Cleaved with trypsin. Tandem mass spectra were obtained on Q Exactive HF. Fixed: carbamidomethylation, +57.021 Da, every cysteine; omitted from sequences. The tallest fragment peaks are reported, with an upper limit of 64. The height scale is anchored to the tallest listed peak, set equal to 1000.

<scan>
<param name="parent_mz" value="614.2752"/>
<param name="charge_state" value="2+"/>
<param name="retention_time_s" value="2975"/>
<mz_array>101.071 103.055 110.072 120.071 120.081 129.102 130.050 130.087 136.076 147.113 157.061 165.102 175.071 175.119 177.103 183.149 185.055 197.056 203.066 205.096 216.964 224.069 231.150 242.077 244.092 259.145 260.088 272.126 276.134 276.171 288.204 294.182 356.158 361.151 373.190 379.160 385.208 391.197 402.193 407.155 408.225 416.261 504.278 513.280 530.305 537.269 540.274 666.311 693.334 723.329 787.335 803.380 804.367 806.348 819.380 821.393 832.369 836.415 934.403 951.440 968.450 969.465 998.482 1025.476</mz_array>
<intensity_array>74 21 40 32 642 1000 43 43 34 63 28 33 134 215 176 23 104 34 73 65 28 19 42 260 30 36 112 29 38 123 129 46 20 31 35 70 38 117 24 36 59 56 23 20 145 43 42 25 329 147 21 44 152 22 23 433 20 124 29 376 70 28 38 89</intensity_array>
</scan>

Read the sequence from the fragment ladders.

With a charge of 2+, the precursor at m/z 614.2752 amounts to 1226.536 Da as a neutral molecule.

y ions: C-terminus first, starting mass water plus a proton (19.018):
y1 175.119: +156.101 = R
y2 288.204: +113.085 = L/I
y3 416.261: +128.057 = Q
y4 530.305: +114.044 = N
y5 693.334: +163.029 = M(+31.99)
y6 821.393: +128.059 = Q
y8 1025.476: +204.083 = tentatively F + G, order unknown
Delta (MH+ - last y): 202.07 = tentatively A + M, or D + S, order unknown

b ions, from the N-terminus, starting at a proton (1.007):
b2 203.066: +202.059 = tentatively A + M, or D + S, order unknown
b3 260.088: +57.022 = G
b4 407.155: +147.067 = F

Partial sequence: [202.059]GFQM(diox)NQLR. L = Leu or Ile.

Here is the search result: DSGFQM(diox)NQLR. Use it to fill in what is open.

- DS: calculated 202.059, observed 202.059
Its calculated mass is 1226.535 Da, and the precursor gives 1226.536.

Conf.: 90%
Fragment assignments: 101.071: immonium Q | 120.081: immonium F | 175.071: a(2) | 175.119: y(1) | 177.103: int(GF-CO) | 185.055: b(2)-H2O | 203.066: b(2) | 205.096: int(GF) | 242.077: b(3)-H2O | 260.088: b(3) | 276.134: int(FQ) | 288.204: y(2) | 379.160: a(4) | 407.155: b(4) | 416.261: y(3) | 513.280: y(4)-NH3 | 530.305: y(4) | 693.334: y(5) | 804.367: y(6)-NH3 | 821.393: y(6) | 951.440: y(7)-NH3 | 1025.476: y(8)